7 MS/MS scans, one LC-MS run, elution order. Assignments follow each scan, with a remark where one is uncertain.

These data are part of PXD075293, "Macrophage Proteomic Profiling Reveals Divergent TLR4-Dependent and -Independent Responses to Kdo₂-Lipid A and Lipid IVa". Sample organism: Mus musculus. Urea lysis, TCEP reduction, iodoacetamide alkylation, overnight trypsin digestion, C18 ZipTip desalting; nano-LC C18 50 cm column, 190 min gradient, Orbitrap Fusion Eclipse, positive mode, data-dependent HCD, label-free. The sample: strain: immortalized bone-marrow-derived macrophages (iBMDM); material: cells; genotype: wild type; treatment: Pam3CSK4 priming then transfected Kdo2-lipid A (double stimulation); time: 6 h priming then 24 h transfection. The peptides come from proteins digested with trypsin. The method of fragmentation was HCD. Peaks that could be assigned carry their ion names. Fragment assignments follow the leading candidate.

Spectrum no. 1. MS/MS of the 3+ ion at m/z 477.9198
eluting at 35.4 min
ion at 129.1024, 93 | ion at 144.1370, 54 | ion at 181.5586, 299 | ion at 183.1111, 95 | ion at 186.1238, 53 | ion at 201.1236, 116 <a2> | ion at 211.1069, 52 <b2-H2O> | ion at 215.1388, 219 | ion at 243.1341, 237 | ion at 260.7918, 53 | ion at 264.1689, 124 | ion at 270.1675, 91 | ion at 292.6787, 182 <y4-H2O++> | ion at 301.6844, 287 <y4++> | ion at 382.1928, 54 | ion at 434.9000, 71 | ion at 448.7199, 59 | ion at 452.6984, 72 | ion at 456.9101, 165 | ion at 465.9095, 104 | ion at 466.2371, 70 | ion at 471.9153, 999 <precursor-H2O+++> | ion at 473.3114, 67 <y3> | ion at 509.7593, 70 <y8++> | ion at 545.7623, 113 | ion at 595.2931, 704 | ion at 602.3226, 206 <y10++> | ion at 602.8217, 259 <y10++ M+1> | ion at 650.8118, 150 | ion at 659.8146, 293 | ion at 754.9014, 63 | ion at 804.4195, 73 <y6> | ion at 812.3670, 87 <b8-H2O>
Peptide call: EVGKDVSDEK(cam)LR (prob. 35%); or something else (prob. 65%)

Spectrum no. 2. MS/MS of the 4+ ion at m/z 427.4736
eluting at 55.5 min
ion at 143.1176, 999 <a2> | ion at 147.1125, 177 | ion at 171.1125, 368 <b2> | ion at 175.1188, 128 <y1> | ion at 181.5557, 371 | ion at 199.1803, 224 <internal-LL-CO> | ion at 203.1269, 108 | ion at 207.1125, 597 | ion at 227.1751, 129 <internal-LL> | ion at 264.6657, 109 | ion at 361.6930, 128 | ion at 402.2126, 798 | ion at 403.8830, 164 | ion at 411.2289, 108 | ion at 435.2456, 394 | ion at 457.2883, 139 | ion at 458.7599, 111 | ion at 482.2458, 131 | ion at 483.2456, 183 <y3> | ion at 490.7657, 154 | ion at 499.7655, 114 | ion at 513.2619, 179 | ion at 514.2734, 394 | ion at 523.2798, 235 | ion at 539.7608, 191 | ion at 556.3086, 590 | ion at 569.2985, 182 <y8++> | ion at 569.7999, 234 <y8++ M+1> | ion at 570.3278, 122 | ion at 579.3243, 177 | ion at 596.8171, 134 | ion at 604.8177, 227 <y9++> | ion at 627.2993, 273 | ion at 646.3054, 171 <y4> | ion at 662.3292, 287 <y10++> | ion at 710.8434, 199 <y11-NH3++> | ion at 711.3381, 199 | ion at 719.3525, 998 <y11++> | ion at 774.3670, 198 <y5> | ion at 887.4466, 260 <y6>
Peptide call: VAVNDAHLLQYNH(cam)R (prob. 75%); or something else (prob. 25%)

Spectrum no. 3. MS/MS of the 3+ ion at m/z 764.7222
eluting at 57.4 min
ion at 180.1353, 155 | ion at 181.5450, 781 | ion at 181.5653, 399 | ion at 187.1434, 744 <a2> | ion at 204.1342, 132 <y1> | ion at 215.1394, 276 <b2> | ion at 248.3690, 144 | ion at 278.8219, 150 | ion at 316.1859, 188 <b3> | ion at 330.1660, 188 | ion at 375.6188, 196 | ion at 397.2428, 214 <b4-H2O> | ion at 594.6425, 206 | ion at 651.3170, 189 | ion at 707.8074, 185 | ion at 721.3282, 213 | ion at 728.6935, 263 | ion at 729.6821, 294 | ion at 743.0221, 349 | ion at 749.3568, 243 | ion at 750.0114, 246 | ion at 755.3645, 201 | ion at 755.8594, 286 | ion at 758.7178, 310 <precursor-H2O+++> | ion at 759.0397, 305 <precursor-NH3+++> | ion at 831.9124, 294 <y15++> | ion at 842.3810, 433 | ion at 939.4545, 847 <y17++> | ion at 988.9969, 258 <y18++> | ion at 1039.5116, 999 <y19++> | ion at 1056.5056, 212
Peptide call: TITVSQDEGVRPSTTM(ox)QGLAK(cam) (prob. 20%); or TITVSQDE(cam)GVRPSTTM(ox)QGLAK (prob. 10%); or TITVSQD(cam)EGVRPSTTM(ox)QGLAK (prob. 10%); or something else (prob. 60%)
These differ only in where the modification sits.

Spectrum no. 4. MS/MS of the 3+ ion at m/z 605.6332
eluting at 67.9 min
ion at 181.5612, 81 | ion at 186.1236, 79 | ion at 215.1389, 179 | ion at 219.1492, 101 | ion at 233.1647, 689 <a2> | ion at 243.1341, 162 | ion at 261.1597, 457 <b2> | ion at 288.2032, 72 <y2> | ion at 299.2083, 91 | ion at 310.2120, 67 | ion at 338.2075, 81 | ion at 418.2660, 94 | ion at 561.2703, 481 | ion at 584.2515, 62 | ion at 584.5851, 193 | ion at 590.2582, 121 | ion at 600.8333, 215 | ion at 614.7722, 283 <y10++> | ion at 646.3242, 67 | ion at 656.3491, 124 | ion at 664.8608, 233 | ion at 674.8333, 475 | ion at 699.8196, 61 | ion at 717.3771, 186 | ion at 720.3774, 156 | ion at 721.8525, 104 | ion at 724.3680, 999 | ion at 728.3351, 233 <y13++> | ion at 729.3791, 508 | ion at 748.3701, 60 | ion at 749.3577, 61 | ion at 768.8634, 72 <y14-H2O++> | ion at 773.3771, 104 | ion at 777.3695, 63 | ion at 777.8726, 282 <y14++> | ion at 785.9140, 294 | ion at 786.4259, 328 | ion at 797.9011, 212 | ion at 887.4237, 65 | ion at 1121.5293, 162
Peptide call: IFVGGIP(ox)HNC(cam)GETELR (prob. 20%); or IFVGGIPH(ox)NC(cam)GETELR (prob. 20%); or something else (prob. 60%)
These differ only in where the modification sits.

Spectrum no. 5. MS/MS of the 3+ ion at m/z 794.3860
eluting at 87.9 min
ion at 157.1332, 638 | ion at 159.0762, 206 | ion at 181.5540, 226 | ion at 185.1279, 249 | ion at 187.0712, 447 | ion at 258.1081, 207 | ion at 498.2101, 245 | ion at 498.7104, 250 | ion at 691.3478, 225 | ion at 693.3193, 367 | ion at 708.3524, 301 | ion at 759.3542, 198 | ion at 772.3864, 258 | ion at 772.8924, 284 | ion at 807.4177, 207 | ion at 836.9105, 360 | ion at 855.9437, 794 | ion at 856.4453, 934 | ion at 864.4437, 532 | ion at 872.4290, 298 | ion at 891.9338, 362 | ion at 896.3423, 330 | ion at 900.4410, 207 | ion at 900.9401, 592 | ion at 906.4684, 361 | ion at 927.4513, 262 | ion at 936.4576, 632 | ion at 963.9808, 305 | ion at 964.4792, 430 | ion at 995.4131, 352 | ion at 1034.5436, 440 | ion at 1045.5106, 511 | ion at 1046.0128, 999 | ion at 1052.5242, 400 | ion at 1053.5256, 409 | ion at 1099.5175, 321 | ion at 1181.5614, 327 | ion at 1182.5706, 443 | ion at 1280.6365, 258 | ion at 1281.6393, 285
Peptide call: not identified

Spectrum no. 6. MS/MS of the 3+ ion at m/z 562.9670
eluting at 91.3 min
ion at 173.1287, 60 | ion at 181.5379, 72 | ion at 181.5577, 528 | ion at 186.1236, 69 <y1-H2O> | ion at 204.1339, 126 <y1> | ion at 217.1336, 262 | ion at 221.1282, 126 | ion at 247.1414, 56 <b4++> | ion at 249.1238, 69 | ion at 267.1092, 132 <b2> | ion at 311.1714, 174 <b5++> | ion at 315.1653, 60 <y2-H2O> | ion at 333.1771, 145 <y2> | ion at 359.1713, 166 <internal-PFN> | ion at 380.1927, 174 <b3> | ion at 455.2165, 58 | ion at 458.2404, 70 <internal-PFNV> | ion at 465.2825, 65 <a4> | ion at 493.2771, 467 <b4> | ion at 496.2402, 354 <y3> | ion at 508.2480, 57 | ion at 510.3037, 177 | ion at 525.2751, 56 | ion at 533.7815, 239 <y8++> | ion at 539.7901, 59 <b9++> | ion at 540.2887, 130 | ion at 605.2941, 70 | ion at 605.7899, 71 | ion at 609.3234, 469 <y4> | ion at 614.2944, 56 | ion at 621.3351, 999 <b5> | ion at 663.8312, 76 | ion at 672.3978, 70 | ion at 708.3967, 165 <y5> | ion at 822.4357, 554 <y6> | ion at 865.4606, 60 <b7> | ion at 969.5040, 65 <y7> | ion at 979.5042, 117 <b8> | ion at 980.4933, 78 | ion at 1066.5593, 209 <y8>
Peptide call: HELLQPFNVLYEK(cam) (prob. 55%); or HELLQPFNVLYE(cam)K (prob. 20%); or something else (prob. 25%)
These differ only in where the modification sits.

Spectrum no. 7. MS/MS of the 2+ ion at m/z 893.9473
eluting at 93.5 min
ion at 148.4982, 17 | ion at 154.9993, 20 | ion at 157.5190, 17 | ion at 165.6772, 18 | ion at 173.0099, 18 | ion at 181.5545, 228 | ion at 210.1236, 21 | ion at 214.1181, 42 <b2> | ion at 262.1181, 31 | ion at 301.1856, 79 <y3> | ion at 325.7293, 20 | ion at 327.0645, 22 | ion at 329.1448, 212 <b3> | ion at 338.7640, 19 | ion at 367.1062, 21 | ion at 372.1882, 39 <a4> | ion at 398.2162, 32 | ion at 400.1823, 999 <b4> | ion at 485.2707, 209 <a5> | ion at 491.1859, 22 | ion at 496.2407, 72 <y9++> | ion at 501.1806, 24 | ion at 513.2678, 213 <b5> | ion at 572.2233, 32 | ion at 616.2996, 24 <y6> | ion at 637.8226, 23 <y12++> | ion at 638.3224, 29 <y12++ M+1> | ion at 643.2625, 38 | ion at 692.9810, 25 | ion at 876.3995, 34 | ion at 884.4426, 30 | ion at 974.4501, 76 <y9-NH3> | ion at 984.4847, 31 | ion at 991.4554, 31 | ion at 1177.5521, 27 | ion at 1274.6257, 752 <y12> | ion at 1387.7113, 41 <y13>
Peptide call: (cam)-VGDAIPSVEVFEGEPGK (prob. 75%); or something else (prob. 25%)